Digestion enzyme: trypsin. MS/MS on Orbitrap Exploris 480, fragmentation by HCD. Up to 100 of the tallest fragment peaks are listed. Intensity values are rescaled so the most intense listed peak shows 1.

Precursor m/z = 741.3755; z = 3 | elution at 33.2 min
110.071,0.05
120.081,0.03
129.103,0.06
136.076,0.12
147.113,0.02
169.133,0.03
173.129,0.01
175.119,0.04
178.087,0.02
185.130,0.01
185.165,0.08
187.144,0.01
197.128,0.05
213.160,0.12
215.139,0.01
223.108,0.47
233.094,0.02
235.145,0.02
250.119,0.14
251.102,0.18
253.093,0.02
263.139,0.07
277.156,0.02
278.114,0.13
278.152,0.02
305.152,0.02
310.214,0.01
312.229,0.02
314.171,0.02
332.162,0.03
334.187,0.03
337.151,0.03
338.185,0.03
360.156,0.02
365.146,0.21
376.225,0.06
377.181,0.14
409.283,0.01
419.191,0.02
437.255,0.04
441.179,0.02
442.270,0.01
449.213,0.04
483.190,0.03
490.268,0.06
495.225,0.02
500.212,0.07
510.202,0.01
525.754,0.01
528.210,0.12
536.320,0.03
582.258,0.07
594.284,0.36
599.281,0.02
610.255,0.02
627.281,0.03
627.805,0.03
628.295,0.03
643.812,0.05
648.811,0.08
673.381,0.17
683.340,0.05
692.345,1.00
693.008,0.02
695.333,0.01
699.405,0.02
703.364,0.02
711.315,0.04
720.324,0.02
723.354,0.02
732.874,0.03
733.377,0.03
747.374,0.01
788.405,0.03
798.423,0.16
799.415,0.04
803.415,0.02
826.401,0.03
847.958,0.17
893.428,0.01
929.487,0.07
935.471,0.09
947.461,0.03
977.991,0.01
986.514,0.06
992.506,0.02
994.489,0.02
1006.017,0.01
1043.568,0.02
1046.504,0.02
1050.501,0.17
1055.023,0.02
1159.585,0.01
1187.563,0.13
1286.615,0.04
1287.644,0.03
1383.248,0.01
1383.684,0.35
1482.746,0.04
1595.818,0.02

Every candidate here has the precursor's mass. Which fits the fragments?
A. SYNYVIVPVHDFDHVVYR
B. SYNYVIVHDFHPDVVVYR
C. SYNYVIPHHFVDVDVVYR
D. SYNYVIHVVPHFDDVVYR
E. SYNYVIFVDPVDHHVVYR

A fits best. Matches (b and y ions) = 27 for A, 17 for B, 15 for C, 17 for D and 16 for E.

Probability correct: 0.99
Marked peaks: 110.071 (H immonium); 120.081 (F immonium); 136.076 (Y immonium); 169.133 (internal-VP-CO); 175.119 (y1); 185.165 (internal-VI-CO); 197.128 (internal-VP); 213.160 (internal-VI); 223.108 (a2); 233.094 (b2-H2O); 235.145 (internal-YV-CO); 250.119 (internal-YN-CO); 251.102 (b2); 253.093 (internal-HD); 263.139 (internal-YV); 278.114 (internal-YN); 310.214 (internal-IVP); 312.229 (internal-VIV); 334.187 (internal-PVH); 337.151 (a3); 338.185 (y2); 365.146 (b3); 376.225 (internal-YVI); 377.181 (internal-NYV); 409.283 (internal-VIVP); 437.255 (y3); 441.179 (internal-YNY); 449.213 (internal-PVHD); 490.268 (internal-NYVI); 500.212 (a4); 510.202 (b4-H2O); 525.754 (y8²⁺); 528.210 (b4); 536.320 (y4); 594.284 (y9²⁺); 599.281 (a5); 610.255 (b5-NH3); 627.281 (b5); 643.812 (y10²⁺); 673.381 (y5); 683.340 (y11-H2O²⁺); 692.345 (y11²⁺); 711.315 (internal-PVHDFD); 732.874 (y12-H2O²⁺); 733.377 (y12-NH3²⁺); 788.405 (y6); 798.423 (y13²⁺); 847.958 (y14²⁺); 893.428 (b15²⁺); 929.487 (y15²⁺); 935.471 (y7); 977.991 (y16-NH3²⁺); 986.514 (y16²⁺); 1050.501 (y8); 1187.563 (y9); 1286.615 (y10); 1287.644 (b11); 1383.684 (y11); 1482.746 (y12); 1595.818 (y13)